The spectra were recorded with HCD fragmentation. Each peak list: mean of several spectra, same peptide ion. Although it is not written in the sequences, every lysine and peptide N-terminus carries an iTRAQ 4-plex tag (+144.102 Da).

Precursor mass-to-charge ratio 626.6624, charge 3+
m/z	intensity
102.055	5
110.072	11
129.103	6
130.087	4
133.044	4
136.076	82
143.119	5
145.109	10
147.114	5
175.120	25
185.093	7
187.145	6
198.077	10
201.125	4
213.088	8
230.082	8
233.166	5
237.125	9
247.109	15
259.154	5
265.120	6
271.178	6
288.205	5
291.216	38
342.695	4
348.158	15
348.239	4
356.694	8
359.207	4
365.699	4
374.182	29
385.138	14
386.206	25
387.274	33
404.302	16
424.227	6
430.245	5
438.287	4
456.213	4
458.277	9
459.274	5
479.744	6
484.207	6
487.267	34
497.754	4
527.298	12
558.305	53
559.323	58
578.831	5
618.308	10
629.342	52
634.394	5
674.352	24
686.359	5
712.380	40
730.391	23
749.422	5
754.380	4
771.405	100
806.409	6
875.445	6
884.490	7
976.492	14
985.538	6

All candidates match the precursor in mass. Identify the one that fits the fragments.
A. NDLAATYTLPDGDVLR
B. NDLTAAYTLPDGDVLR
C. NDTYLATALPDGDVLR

The answer is A. Matched b and y ion counts: 15 for A, 13 for B and 10 for C.

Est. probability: 99%
What each peak is: {"175.120": "y1 +R", "288.205": "y2 +L", "387.274": "y3 +V", "559.323": "y5 +GD", "674.352": "y6 +D", "771.405": "y7 +P", "386.206": "y7(2+)", "884.490": "y8 +L", "985.538": "y9 +T", "259.154": "b1 +N", "374.182": "b2 +D", "487.267": "b3 +L", "558.305": "b4 +A", "629.342": "b5 +A", "730.391": "b6 +T", "271.178": "y2-NH3", "754.380": "y7-NH3", "712.380": "b6-H2O", "875.445": "b7-H2O", "976.492": "b8-H2O", "459.274": "a3", "185.093": "internal PD-CO", "213.088": "internal PD", "237.125": "internal TY-CO", "247.109": "internal TY-H2O", "265.120": "internal TY", "385.138": "internal PDGD", "484.207": "internal PDGDV", "136.076": "Imm-Y", "145.109": "whole tag"}